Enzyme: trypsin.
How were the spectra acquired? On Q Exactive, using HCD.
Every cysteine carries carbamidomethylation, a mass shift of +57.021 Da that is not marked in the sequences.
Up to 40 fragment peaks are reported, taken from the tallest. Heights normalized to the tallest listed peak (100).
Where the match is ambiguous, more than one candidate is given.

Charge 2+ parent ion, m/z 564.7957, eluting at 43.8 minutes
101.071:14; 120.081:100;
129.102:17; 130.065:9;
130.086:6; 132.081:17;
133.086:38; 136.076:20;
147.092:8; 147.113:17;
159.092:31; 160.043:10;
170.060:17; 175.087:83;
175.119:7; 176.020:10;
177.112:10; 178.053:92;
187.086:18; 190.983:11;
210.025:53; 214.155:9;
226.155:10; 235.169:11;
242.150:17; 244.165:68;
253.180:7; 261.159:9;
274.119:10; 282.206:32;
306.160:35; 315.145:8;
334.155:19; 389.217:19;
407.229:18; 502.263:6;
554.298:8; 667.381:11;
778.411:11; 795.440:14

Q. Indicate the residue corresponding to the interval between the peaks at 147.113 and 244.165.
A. With a residue mass of 97.053, proline (P) matches the gap of 97.052.

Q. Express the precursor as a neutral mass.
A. Subtract 1.00728 from the m/z and multiply the result by 2: 1127.577 Da.

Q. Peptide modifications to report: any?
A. No reportable modification.

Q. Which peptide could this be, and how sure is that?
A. FWQIFYPK - confident

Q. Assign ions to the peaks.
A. 101.071 (immonium Q), 120.081 (immonium F), 129.102 (y1-H2O), 130.086 (y1-NH3), 136.076 (immonium Y), 147.113 (y1), 159.092 (immonium W), 226.155 (y2-H2O), 244.165 (y2), 306.160 (a2), 334.155 (b2), 389.217 (y3-H2O), 407.229 (y3), 554.298 (y4), 667.381 (y5), 778.411 (y6-NH3), 795.440 (y6)

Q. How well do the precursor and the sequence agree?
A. That is an error of -3.1 ppm, since the calculated m/z is 564.7975.

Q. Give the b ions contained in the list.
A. b2.